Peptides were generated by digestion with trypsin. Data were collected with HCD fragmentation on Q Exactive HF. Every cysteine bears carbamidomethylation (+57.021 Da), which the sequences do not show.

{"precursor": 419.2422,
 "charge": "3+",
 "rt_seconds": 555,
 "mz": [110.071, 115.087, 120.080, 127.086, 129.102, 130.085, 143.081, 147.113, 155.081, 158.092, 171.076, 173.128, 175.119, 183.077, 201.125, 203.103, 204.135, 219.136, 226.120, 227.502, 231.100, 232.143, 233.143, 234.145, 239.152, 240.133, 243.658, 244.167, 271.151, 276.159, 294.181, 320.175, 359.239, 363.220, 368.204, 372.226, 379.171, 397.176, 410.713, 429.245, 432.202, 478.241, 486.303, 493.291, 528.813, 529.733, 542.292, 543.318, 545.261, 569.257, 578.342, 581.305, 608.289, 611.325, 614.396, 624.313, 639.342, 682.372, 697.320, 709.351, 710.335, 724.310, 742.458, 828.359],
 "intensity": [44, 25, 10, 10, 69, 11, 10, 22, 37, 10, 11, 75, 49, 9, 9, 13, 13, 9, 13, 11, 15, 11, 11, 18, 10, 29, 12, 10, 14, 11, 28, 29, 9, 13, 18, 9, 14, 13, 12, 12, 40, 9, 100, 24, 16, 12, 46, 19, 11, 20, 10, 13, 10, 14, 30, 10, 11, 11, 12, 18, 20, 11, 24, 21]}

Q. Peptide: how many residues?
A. 12 residues.

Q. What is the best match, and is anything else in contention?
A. QAAGSVQKPLTR
Estimated confidence: very high

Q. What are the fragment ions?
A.
| m/z | ion |
|---|---|
| 158.092 | y1-NH3 |
| 175.119 | y1 |
| 183.077 | b2-NH3 |
| 243.658 | y4^2 |
| 363.220 | y6-NH3^2 |
| 372.226 | y3-NH3 |
| 486.303 | y4 |
| 493.291 | y9^2 |
| 528.813 | y10^2 |
| 614.396 | y5 |
| 624.313 | b7-H2O |
| 742.458 | y6 |